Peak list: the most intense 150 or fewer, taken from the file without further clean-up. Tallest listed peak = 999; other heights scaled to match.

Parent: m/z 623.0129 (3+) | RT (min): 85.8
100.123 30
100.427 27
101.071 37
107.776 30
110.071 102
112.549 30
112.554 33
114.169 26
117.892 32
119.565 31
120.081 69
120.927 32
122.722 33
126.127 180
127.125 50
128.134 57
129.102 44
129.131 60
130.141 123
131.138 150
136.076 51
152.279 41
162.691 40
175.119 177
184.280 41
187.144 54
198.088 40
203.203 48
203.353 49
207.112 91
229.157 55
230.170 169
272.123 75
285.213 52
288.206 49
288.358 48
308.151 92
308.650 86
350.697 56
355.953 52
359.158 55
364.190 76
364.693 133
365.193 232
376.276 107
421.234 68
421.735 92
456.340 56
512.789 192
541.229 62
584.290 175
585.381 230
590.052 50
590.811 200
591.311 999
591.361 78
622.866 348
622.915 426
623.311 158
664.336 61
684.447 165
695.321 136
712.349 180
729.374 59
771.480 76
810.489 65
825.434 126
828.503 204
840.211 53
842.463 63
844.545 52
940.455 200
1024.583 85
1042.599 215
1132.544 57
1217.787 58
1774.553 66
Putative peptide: (tmt)-ILEVSGVDLQNASHR
Confidence: near certain, 99%
Other possibilities: none
Modifications: a TMT 6/10/11-plex tag on the N-terminus
Theoretical neutral mass: 1866.0162 Da
Mass error: +0.4 ppm
Explained intensity: 38%
Bond coverage: 10 of 14
Measured neutral mass: 1866.017 Da
Residues whose order the peaks leave open: I1-L2, N11-H14
Assignments:
101.071: imm. Q
110.071: imm. H
126.127: tag reporter
127.125: tag reporter
128.134: tag reporter
129.131: tag reporter
130.141: tag reporter
131.138: tag reporter
175.119: y1
230.170: tag ion
272.123: int(GVD)
359.158: int(SGVD)
456.340: b2
584.290: y5
585.381: b3
684.447: b4
695.321: y6-NH3
712.349: y6
771.480: b5
810.489: b6-H2O
825.434: y7
828.503: b6
940.455: y8
1024.583: b8-H2O
1042.599: b8

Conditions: Organism of origin: Felis catus. The sample: material: kidney medulla. Cleavage enzyme: trypsin. The instrument used was Orbitrap Fusion Lumos.